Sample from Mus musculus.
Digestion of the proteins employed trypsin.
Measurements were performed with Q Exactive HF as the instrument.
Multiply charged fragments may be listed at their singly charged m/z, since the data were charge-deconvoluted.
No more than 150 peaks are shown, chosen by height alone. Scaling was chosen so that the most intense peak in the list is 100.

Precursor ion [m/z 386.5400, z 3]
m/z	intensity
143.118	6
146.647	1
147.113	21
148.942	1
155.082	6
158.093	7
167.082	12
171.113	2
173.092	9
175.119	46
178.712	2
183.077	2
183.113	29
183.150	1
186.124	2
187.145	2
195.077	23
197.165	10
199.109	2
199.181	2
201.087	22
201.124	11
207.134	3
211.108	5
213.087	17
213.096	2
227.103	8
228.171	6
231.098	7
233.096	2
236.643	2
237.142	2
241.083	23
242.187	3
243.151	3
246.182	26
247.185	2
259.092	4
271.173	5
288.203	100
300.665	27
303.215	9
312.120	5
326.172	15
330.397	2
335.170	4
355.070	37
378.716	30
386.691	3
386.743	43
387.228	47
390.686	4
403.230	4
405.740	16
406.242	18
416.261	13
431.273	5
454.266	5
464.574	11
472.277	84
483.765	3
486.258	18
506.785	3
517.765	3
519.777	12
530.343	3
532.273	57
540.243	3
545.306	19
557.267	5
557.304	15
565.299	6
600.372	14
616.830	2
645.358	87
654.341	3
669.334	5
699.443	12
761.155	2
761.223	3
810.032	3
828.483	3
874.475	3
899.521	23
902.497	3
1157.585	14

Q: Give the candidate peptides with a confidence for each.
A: EEAEVKPEVK, very strong

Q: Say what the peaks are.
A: y1 (147.113) | y2-H2O (228.171) | a2 (231.098) | y4++ (236.643) | b2-H2O (241.083) | y2 (246.182) | y2 M+1 (247.185) | b2 (259.092) | b3-H2O (312.120) | internal PEV (326.172) | y7-H2O++ (405.740) | y4-H2O (454.266) | y4 (472.277) | y5 (600.372) | y6 (699.443) | y7 (828.483) | y8 (899.521)